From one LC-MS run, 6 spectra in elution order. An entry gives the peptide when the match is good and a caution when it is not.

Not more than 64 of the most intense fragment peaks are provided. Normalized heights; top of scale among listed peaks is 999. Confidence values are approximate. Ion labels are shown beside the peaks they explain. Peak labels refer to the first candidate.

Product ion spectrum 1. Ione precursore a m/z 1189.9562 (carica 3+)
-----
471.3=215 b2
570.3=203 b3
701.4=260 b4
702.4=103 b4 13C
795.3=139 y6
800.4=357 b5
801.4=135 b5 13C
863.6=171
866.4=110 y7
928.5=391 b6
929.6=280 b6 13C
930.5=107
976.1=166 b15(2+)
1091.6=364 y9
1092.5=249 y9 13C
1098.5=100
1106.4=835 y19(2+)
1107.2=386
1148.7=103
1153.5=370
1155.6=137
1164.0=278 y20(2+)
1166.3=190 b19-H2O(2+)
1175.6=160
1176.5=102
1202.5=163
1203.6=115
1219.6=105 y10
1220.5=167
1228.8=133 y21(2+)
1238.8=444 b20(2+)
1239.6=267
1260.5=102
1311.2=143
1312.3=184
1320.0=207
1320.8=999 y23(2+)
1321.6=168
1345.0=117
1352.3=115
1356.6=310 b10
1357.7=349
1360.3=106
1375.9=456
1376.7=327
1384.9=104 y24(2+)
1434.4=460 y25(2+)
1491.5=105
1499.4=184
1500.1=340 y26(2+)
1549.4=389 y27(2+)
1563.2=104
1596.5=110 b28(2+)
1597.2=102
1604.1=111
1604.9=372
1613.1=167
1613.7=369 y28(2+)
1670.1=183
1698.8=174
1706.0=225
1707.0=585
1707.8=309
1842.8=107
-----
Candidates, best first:
1) (+229.16)-IQVMVQPSEDIVRPEN(+0.98)GPEQPQAGSSTSK(+229.16) - toss-up
2) (+229.16)-IQVMVQPSEDIVRPENGPEQPQAGSSTSK(+229.16) selected as M+1 - toss-up
3) (+229.16)-IQVMVQPSEDIVRPENGPEQ(+0.98)PQAGSSTSK(+229.16) - long shot
4) (+229.16)-IQVMVQPSEDIVRPENGPEQPQ(+0.98)AGSSTSK(+229.16) - long shot

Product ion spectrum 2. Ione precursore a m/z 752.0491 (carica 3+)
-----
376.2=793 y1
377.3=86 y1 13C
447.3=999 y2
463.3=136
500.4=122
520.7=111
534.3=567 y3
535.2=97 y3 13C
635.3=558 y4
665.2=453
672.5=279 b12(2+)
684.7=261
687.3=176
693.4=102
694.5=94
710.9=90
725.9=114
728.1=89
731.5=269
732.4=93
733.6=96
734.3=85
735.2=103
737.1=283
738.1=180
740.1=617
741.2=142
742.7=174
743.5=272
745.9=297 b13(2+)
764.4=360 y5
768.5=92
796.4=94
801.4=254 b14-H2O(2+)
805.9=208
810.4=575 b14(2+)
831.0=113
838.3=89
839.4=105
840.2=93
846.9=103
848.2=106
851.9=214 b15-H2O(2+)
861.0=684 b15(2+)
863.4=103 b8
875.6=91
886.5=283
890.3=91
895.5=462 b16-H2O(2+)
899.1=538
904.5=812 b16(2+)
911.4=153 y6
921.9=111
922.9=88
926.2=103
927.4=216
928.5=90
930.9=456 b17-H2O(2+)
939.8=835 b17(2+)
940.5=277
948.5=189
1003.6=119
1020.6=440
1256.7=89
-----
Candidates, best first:
1) GQHLGEQLGFEFFETSAK(+229.16) - very likely
Share of listed intensity explained: 52% | Order taken from the database: G1-L8, G9-F12

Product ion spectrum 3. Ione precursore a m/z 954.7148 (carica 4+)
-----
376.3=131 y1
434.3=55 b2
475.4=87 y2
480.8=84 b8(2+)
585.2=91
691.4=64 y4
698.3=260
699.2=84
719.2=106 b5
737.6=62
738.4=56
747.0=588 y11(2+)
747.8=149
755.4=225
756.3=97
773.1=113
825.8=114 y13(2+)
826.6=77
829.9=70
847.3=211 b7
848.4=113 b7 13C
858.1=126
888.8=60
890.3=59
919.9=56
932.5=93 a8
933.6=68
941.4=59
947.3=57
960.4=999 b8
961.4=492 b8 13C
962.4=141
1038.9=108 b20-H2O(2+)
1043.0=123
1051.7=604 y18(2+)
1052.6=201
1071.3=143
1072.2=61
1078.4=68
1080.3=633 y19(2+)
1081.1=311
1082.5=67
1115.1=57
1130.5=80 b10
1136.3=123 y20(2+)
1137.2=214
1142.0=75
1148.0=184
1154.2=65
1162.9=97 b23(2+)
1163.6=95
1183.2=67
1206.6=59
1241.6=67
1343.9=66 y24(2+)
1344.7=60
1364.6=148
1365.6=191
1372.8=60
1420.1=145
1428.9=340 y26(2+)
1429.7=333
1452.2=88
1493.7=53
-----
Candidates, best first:
1) (+229.16)-GFP(+15.99)GDAGLP(+15.99)GPP(+15.99)GFLGPP(+15.99)GP(+15.99)AGTP(+15.99)GQIDC(+57.02)DTDVK(+229.16) - long shot
2) (+229.16)-GFP(+15.99)GDAGLP(+15.99)GPP(+15.99)GFLGP(+15.99)P(+15.99)GPAGTP(+15.99)GQIDC(+57.02)DTDVK(+229.16) - long shot
The fragments leave the site open.

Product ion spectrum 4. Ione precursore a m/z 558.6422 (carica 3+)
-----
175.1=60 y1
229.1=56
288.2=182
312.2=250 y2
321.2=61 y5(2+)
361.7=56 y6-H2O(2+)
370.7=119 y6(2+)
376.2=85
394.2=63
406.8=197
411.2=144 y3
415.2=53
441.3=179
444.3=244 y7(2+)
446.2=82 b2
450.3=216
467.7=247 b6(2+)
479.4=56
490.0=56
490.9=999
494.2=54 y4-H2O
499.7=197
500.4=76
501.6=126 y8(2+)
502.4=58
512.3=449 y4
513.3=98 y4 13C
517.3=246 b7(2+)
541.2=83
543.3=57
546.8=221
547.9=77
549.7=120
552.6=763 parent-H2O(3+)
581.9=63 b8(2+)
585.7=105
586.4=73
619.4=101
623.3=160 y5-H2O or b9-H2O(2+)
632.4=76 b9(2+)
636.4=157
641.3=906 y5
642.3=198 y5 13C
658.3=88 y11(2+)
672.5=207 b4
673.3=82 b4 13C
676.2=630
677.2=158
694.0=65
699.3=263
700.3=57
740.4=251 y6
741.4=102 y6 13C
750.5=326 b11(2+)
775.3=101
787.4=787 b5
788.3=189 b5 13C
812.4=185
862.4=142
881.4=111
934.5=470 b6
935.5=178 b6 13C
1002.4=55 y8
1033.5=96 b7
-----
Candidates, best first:
1) (+229.16)-ESLLN(+0.98)FVETVHR - near certain
Share of listed intensity explained: 58% | Order taken from the database: none

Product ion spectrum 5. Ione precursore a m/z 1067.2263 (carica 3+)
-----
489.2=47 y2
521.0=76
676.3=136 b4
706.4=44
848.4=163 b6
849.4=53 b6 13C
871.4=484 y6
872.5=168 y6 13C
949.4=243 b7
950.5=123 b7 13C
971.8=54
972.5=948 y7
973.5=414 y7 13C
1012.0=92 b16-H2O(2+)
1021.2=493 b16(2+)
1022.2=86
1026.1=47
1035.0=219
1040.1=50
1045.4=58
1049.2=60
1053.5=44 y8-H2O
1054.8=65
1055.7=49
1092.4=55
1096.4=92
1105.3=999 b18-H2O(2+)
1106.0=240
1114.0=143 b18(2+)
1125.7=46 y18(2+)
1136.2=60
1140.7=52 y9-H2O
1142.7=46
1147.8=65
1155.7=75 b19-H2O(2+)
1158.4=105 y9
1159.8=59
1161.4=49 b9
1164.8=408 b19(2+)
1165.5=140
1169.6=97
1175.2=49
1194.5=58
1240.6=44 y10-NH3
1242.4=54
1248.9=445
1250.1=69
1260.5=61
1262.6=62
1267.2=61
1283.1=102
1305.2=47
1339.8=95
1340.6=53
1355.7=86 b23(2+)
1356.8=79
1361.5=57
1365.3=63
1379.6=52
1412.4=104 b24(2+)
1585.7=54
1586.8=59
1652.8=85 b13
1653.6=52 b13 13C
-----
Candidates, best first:
1) (+229.16)-EFAVTATPDQYSLC(+57.02)EVSVTPEGVIK(+229.16) selected as M+1 - very likely
Share of listed intensity explained: 64% | Order taken from the database: E1-V4, T5-A6, P8-D9, Q10-L13, C14-V16, S17-V18, P20-V23

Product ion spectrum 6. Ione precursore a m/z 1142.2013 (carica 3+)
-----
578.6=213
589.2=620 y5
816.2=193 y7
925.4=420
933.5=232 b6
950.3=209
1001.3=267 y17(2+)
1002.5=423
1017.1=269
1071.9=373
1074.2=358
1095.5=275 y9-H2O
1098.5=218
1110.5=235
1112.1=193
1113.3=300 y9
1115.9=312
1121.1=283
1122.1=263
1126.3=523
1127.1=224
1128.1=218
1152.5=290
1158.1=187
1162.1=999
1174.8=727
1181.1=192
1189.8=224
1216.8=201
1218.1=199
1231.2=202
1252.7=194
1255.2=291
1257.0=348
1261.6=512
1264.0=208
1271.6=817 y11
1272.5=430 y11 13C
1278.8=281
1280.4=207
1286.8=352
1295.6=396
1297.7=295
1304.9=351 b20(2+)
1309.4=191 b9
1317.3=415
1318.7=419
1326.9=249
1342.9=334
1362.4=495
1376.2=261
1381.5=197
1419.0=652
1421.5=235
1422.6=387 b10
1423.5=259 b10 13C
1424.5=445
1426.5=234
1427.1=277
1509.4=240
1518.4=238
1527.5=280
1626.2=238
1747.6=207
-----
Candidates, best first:
1) (+229.16)-AC(+57.02)EDIDEC(+57.02)SLPNIC(+57.02)VFGTC(+57.02)HNLPGLFR selected as M+1 - toss-up

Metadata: Sample source (organism): Homo sapiens. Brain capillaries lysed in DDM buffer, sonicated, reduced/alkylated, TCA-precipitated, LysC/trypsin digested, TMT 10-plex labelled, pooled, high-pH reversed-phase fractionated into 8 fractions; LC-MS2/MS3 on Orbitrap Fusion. The proteins underwent trypsin digestion. Setup: Orbitrap Fusion, CID. Low-resolution MS/MS; allow 0.5 m/z on fragment masses.